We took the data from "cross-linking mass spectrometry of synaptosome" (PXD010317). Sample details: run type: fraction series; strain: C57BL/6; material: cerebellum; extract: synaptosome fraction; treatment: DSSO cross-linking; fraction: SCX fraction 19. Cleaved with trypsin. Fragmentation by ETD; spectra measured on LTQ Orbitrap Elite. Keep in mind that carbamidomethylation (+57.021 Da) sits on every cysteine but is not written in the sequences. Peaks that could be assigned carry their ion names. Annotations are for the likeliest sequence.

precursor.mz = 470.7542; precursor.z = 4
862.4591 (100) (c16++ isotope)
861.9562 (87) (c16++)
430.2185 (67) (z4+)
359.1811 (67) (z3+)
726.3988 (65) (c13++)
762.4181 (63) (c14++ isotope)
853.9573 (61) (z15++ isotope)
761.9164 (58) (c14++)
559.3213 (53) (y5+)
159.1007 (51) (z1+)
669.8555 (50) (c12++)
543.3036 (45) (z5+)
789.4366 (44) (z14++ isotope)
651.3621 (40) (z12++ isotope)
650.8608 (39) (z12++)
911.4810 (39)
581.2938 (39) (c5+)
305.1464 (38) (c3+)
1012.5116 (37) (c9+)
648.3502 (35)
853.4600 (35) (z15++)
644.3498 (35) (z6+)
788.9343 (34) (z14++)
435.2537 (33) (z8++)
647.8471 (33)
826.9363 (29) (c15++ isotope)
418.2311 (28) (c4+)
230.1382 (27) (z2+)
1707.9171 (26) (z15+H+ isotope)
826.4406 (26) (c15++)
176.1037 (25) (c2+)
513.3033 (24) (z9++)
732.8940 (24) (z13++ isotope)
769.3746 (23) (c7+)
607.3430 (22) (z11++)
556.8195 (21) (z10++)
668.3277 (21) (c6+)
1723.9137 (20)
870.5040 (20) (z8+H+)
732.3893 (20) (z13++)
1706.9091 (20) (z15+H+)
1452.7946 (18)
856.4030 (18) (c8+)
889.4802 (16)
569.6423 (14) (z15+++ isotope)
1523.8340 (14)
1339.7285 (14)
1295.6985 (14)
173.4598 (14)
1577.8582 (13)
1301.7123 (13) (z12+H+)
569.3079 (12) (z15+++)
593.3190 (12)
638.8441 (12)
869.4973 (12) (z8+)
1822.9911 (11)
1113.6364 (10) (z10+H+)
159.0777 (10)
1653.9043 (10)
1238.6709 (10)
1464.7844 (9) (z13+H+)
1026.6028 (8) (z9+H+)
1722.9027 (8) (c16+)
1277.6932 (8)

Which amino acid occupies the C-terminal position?
That is arginine (R).

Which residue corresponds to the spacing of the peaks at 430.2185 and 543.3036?
The difference is 113.0851, which corresponds to leucine or isoleucine (L/I), residue mass 113.0841.

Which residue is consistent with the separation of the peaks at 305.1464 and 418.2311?
Measured gap 113.0847 versus residue mass 113.0841: a match to leucine or isoleucine (L/I).

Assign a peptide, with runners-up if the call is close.
SAELYSTSRKPTIAEAR
Confidence: 99%

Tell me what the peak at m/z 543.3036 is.
Peak m/z 543.3036 -> z5+: the last 5 residues (IAEAR), charge 1+.

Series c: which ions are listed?
c2, c3, c4, c5, c6, c7, c8, c9, c12, c13, c14, c15 and c16.

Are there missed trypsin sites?
Yes, 1; the enzyme did not cut after R9.

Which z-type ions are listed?
z1, z2, z3, z4, z5, z6, z8, z9, z10, z11, z12, z13, z14 and z15.